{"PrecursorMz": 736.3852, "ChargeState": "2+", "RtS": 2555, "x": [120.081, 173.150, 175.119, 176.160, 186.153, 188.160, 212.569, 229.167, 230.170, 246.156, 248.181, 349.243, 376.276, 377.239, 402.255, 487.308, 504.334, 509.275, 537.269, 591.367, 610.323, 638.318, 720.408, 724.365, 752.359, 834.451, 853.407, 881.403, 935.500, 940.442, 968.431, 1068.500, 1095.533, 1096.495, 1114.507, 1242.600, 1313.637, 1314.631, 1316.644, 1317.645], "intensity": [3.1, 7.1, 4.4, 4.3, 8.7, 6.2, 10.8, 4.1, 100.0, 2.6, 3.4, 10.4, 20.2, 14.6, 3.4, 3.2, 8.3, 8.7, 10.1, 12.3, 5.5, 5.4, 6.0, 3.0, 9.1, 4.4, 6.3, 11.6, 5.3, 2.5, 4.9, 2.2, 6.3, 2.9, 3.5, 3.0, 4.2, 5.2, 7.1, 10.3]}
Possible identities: {"(+229.16)-FC(+57.02)TNESQK(+229.16)": 0.99}
Formula: C57[13C]8H104N14[15N]2O20S | Mass error: +1.1 ppm | Share of listed intensity explained: 75% | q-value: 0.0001 | Protein match: Phospholysine phosphohistidine inorganic pyrophosphate phosphatase (Lhpp, Q9D7I5) | Residues: 52-59 | Organism: Mus musculus | Order not shown by the fragments: none
Fragment annotation: [(230.170, "cleaved tag"), (376.276, "y1"), (377.239, "b1"), (591.367, "y3"), (881.403, "b5"), (349.243, "a1"), (537.269, "b2"), (752.359, "b4"), (509.275, "a2"), (504.334, "y2"), (853.407, "a5"), (1095.533, "y7"), (720.408, "y4"), (610.323, "a3"), (638.318, "b3"), (935.500, "y6"), (968.431, "b6"), (834.451, "y5"), (487.308, "y2-NH3"), (120.081, "imm. F"), (724.365, "a4"), (1096.495, "b7"), (940.442, "a6"), (1068.500, "a7")]

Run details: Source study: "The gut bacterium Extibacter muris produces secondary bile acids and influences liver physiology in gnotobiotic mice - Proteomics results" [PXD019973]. Organism of origin: Mus musculus. The sample: material: liver. Protein digestion was performed with trypsin. The measurements were made on Q Exactive HF.